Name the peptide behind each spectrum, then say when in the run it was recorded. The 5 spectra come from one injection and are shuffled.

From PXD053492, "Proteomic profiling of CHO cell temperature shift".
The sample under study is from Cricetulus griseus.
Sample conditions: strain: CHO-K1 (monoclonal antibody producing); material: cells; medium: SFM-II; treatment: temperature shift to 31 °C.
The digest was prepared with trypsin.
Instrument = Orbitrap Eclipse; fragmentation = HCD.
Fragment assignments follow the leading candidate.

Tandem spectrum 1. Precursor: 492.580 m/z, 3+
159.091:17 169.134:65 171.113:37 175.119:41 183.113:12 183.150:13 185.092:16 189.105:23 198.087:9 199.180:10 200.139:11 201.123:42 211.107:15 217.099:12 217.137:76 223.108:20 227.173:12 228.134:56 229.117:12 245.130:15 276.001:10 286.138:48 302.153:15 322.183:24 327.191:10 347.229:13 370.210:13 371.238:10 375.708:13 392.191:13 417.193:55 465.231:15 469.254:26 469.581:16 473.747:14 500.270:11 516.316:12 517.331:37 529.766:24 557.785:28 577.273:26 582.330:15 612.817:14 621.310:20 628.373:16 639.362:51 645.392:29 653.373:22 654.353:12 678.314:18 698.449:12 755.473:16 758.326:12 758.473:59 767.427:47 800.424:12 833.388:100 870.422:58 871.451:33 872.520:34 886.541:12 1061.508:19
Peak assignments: 217.137 [a2] | 245.130 [b2] | 286.138 [GLD internal] | 302.153 [b3] | 370.210 [y3] | 417.193 [y8^2] | 473.747 [y9^2] | 577.273 [PDGGHL internal] | 621.310 [y6] | 833.388 [y8] | 1061.508 [y10]
Possible identities:
  IMGLDLPDGGHLTH: near certain
Recorded at 85.1 min

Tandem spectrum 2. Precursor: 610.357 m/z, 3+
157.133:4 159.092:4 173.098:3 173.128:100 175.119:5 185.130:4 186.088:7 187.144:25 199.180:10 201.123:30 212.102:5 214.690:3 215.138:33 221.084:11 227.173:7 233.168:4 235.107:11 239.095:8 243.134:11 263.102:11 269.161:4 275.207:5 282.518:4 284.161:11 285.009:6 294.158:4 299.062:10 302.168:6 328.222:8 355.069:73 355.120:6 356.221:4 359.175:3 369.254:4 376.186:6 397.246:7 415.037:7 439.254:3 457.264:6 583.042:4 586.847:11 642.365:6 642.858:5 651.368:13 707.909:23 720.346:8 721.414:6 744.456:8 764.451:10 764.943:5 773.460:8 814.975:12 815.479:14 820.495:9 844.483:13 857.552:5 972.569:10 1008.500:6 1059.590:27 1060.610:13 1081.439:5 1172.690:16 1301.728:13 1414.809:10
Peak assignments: 173.128 [a2] | 187.144 [LT-CO internal] | 199.180 [LL-CO internal] | 201.123 [b2] | 215.138 [LT internal] | 227.173 [LL internal] | 243.134 [LE internal] | 275.207 [y2] | 284.161 [b3-H2O] | 302.168 [b3] | 328.222 [LTL internal] | 397.246 [b4-H2O] | 457.264 [TLLE internal] | 586.847 [y10^2] | 642.365 [y11-H2O^2] | 642.858 [y11-NH3^2] | 651.368 [y11^2] | 707.909 [y12^2] | 744.456 [y6] | 764.451 [y13^2] | 814.975 [y14^2] | 815.479 [y14^2+i] | 972.569 [y8] | 1172.690 [y10] | 1301.728 [y11] | 1414.809 [y12]
Possible identities:
  SLTLLEISDLNELLKK: near certain
Recorded at 117.3 min

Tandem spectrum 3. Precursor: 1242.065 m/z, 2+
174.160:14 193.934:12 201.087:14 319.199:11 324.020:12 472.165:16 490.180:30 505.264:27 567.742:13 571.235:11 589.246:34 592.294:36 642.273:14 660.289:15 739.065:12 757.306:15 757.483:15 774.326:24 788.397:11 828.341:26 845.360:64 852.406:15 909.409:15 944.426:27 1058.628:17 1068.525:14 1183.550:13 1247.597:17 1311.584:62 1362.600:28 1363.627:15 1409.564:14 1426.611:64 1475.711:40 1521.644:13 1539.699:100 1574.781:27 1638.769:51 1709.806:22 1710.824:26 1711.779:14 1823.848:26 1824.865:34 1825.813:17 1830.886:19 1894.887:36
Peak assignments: 201.087 [b2] | 319.199 [y3] | 472.165 [b5-H2O] | 490.180 [b5] | 505.264 [y5] | 571.235 [b6-H2O] | 589.246 [b6] | 592.294 [y6] | 642.273 [b7-H2O] | 660.289 [b7] | 757.306 [b8-NH3] | 774.326 [b8] | 828.341 [b9-NH3] | 845.360 [b9] | 852.406 [y8] | 944.426 [b10] | 1068.525 [y10] | 1183.550 [y11] | 1247.597 [y13-CH4SO] | 1311.584 [y13] | 1409.564 [y14-NH3] | 1426.611 [y14] | 1475.711 [y15-CH4SO] | 1539.699 [y15] | 1574.781 [y16-CH4SO] | 1638.769 [y16] | 1709.806 [y17] | 1710.824 [y17+i] | 1823.848 [y18] | 1824.865 [y18+i] | 1830.886 [y19-CH4SO] | 1894.887 [y19]
Possible identities:
  AESSDVANAVLDGADCIM(+15.99)LSGETAK: near certain
Recorded at 123.6 min

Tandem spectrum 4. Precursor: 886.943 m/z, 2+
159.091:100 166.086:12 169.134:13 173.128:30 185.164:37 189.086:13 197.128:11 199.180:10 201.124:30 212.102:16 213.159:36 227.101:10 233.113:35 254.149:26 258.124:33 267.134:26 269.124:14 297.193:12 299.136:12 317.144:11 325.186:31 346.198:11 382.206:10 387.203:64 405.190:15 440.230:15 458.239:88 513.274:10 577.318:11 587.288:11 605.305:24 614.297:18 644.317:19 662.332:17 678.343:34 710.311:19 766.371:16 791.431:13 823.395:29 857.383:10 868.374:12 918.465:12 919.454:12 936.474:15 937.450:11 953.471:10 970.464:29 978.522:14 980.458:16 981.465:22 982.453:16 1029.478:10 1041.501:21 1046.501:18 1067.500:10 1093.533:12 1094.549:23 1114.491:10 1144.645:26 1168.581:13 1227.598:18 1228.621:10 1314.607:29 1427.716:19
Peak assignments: 159.091 [imm(W)] | 173.128 [a2] | 185.164 [LV-CO internal] | 201.124 [b2] | 212.102 [PN internal] | 213.159 [LV internal] | 233.113 [y2] | 258.124 [WA internal] | 269.124 [GPN internal] | 325.186 [PNI internal] | 346.198 [y3] | 382.206 [GPNI internal] | 387.203 [b3] | 405.190 [WAF internal] | 440.230 [b4-H2O] | 458.239 [b4] | 577.318 [a5] | 587.288 [b5-H2O] | 605.305 [b5] | 644.317 [b6-H2O] | 662.332 [b6] | 1046.501 [b10] | 1093.533 [y11-H2O] | 1094.549 [y11-NH3] | 1168.581 [y12] | 1314.607 [b13] | 1427.716 [b14]
Possible identities:
  SIWAFGPDATGPNILVD: near certain
Recorded at 137.2 min

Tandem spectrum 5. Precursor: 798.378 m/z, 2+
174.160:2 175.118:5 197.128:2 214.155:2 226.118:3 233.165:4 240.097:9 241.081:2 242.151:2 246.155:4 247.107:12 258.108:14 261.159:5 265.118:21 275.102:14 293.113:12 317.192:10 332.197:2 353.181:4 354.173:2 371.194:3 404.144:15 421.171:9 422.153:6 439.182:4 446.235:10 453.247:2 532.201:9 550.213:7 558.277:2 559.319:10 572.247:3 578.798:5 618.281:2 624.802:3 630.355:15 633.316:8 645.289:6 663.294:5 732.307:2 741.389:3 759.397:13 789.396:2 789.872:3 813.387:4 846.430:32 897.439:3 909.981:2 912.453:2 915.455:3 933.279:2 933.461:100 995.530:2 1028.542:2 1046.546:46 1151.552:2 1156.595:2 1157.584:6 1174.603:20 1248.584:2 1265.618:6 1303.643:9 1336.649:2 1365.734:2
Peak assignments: 175.118 [y1] | 214.155 [QL-CO internal] | 240.097 [EQ-H2O internal] | 242.151 [QL internal] | 246.155 [y2] | 258.108 [EQ internal] | 265.118 [a2] | 275.102 [b2-H2O] | 293.113 [b2] | 317.192 [y3] | 371.194 [y7-H2O^2] | 404.144 [b3-H2O] | 421.171 [YEQ internal] | 422.153 [b3] | 446.235 [y4] | 532.201 [b4-H2O] | 550.213 [b4] | 559.319 [y5] | 578.798 [y11-H2O^2] | 630.355 [y6] | 645.289 [b5-H2O] | 663.294 [b5] | 741.389 [y7-H2O] | 759.397 [y7] | 789.872 [precursor-NH3^2] | 846.430 [y8] | 915.455 [y9-H2O] | 933.461 [y9] | 1028.542 [y10-H2O] | 1046.546 [y10] | 1156.595 [y11-H2O] | 1157.584 [y11-NH3] | 1174.603 [y11] | 1303.643 [y12]
Possible identities:
  EYEQLSSEALEAAR: near certain
Recorded at 74.4 min